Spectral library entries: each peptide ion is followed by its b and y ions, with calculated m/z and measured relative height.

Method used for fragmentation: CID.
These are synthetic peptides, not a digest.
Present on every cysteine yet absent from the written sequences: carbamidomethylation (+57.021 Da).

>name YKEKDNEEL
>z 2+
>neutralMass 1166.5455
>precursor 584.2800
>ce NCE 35
Ion m/z           RelativeIntensity Annotation
=====================================================
261.145           30                y2+
275.155           30                b4++
292.166           180               b2+
374.180           10                y6++
390.187           30                y3+
421.208           120               b3+
454.211           60                b7++
502.748           180               y8++
504.230           220               y4+
518.733           1000              b8++
549.303           130               b4+
619.257           30                y5+
664.330           190               b5+
747.352           120               y6+
778.373           90                b6+
876.395           590               y7+
907.416           200               b7+
1004.490          30                y8+
1036.458          80                b8+

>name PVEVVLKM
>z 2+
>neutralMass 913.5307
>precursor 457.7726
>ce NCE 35
Ion m/z           RelativeIntensity Annotation
=====================================================
150.058           160               y1+
197.128           320               b2+
278.153           210               y2+
326.171           330               b3+
383.247           210               b7++
391.237           230               y3+
409.246           40                y7++
425.239           580               b4+
490.306           220               y4+
524.308           340               b5+
589.374           250               y5+
637.392           690               b6+
718.417           1000              y6+
765.487           310               b7+
817.485           120               y7+

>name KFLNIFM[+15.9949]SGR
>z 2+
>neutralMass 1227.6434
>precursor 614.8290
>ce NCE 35
Ion m/z           RelativeIntensity Annotation
=====================================================
175.119           11                y1+
232.140           46                y2+
276.171           138               b2+
319.172           103               y3+
382.229           11                b6++
389.255           172               b3+
455.746           11                b7++
466.208           195               y4+
477.247           23                y8++
499.262           23                b8++
503.298           69                b4+
527.773           23                b9++
550.781           506               y9++
726.360           379               y6+
763.450           92                b6+
840.403           851               y7+
910.486           46                b7+
953.487           1000              y8+
997.518           34                b8+
1054.539          46                b9+
1100.556          942               y9+

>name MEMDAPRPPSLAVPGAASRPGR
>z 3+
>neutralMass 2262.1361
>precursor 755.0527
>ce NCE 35
Ion m/z           RelativeIntensity Annotation
=====================================================
243.151           14                y4++
261.090           69                b2+
322.185           14                y6++
329.193           139               y3+
357.704           56                y7++
386.215           28                y8++
392.131           28                b3+
434.741           1000              y9++
484.275           97                y10++
485.294           28                y4+
507.158           56                b4+
519.794           28                y11++
556.747           28                b10++
572.326           42                y5+
576.336           28                y12++
578.195           42                b5+
613.289           69                b11++
619.852           83                y13++
643.363           181               y6+
648.807           500               b12++
668.378           597               y14++
675.248           56                b6+
698.342           139               b13++
714.401           111               y7+
716.905           305               y15++
746.868           472               b14++
771.422           97                y8+
775.379           14                b15++
831.349           83                b7+
843.482           139               y17++
846.416           14                b17++
868.475           972               y9+
879.000           125               y18++
889.932           111               b18++
928.402           56                b8+
936.514           83                y19++
967.543           56                y10+
967.982           319               b19++
1002.034          181               y20++
1016.509          111               b20++
1025.454          14                b9+
1045.020          56                b21++
1066.555          28                y21++
1112.486          42                b10+
1225.570          42                b11+
1238.696          14                y13+
1296.608          292               b12+
1395.676          472               b13+

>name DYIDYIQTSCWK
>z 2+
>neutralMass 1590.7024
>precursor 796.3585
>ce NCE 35
Ion m/z           RelativeIntensity Annotation
=====================================================
279.098           240               b2+
333.192           160               y2+
392.182           200               b3+
461.726           30                y7++
493.223           590               y3+
507.209           220               b4+
543.258           20                y8++
580.255           850               y4+
657.313           360               y10++
670.272           650               b5+
681.302           850               y5+
738.845           60                y11++
783.356           920               b6+
809.361           1000              y6+
911.415           280               b7+
922.445           860               y7+
1012.462          480               b8+
1085.508          420               y8+
1099.494          270               b9+
1200.535          770               y9+
1259.525          90                b10+
1313.620          130               y10+
1445.604          140               b11+

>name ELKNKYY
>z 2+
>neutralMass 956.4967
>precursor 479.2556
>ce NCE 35
Ion m/z           RelativeIntensity Annotation
=====================================================
182.081           290               y1+
243.134           80                b2+
345.145           460               y2+
358.192           180               y5++
371.229           740               b3+
388.719           320               b6++
414.734           1000              y6++
473.239           40                y3+
485.272           20                b4+
587.282           260               y4+
613.367           160               b5+
715.377           240               y5+
776.430           160               b6+

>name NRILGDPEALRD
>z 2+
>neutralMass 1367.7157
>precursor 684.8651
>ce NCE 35
Ion m/z           RelativeIntensity Annotation
=====================================================
271.151           10                b2+
474.267           90                y4+
497.319           10                b4+
540.296           10                b10++
554.341           80                b5+
603.310           10                y5+
618.346           150               b11++
627.844           90                y11++
669.368           850               b6+
700.362           1000              y6+
766.421           10                b7+
872.411           20                y8+
895.463           60                b8+
966.500           20                b9+
985.495           10                y9+
1079.584          20                b10+
1098.579          20                y10+

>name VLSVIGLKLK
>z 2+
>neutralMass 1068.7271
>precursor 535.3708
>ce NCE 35
Ion m/z           RelativeIntensity Annotation
=====================================================
213.160           250               b2+
260.197           50                y2+
300.192           140               b3+
336.244           70                y6++
385.779           20                y7++
388.292           90                y3+
399.260           110               b4+
429.295           600               y8++
485.837           340               y9++
501.376           80                y4+
512.344           70                b5+
558.397           660               y5+
569.366           30                b6+
671.481           640               y6+
682.450           30                b7+
770.550           190               y7+
810.545           30                b8+
857.582           1000              y8+
923.629           110               b9+
970.666           30                y9+

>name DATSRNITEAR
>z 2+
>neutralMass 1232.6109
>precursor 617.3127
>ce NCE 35
Ion m/z           RelativeIntensity Annotation
=====================================================
246.156           270               y2+
375.151           20                b4+
473.757           10                y8++
476.246           50                y4+
524.281           30                y9++
531.252           20                b5+
559.799           1000              y10++
589.330           30                y5+
645.295           20                b6+
703.373           80                y6+
758.379           30                b7+
859.427           30                b8+
988.469           360               b9+
1059.506          50                b10+

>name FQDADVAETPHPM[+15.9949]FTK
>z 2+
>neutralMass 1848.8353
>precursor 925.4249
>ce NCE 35
Ion m/z           RelativeIntensity Annotation
=====================================================
276.134           30                b2+
391.161           90                b3+
395.229           50                y3+
462.198           50                b4+
487.742           10                y8++
542.264           70                y4+
577.225           200               b5+
587.782           30                y10++
637.316           40                y11++
639.317           610               y5+
676.294           160               b6+
694.829           20                y12++
730.348           220               y13++
747.331           110               b7+
776.376           100               y6+
787.861           310               y14++
801.848           10                b14++
851.891           10                y15++
852.372           60                b15++
873.429           900               y7+
876.373           250               b8+
974.476           650               y8+
977.421           190               b9+
1074.474          20                b10+
1103.519          440               y9+
1174.556          1000              y10+
1211.533          570               b11+
1273.625          380               y11+
1308.585          20                b12+
1388.651          190               y12+
1455.621          40                b13+
1459.689          70                y13+
1574.716          140               y14+
1602.689          40                b14+
1703.737          20                b15+

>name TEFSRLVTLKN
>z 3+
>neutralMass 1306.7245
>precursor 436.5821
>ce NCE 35
Ion m/z           RelativeIntensity Annotation
=====================================================
231.098           190               b2+
344.224           10                y6++
367.695           40                b6++
374.240           20                y3+
378.166           20                b3+
417.229           140               b7++
422.274           30                y7++
465.790           100               y8++
467.753           10                b8++
475.287           150               y4+
539.324           1000              y9++
574.356           20                y5+
603.846           90                y10++
734.383           20                b6+

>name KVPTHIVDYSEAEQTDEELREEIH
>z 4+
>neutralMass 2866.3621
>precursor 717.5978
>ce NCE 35
Ion m/z           RelativeIntensity Annotation
=====================================================
228.171           10                b2+
269.161           20                y2+
282.169           10                b5++
338.711           40                b6++
388.245           30                b7++
445.758           30                b8++
527.246           80                y4+
563.330           60                b5+
570.806           30                b10++
585.275           40                y9++
635.327           120               b11++
659.961           20                y16+++
670.846           90                b12++
676.414           20                b6+
683.347           10                y5+
691.320           50                b18+++
699.828           50                y11++
735.367           20                b13++
764.350           140               y12++
769.020           10                y19+++
775.482           20                b7+
799.868           280               y13++
814.707           80                y20+++
824.063           30                b21+++
848.389           20                y21+++
849.920           20                b15++
864.390           130               y14++
867.077           60                b22+++
880.740           1000              y22+++
890.509           30                b8+
904.771           10                b23+++
907.906           240               y15++
913.763           230               y23+++
925.474           10                y7+
989.437           140               y16++
1036.476          20                b18++
1046.951          250               y17++
1053.573          10                b9+
1054.516          20                y8+
1093.018          10                b19++
1096.485          220               y18++
1153.027          40                y19++
1300.112          30                b22++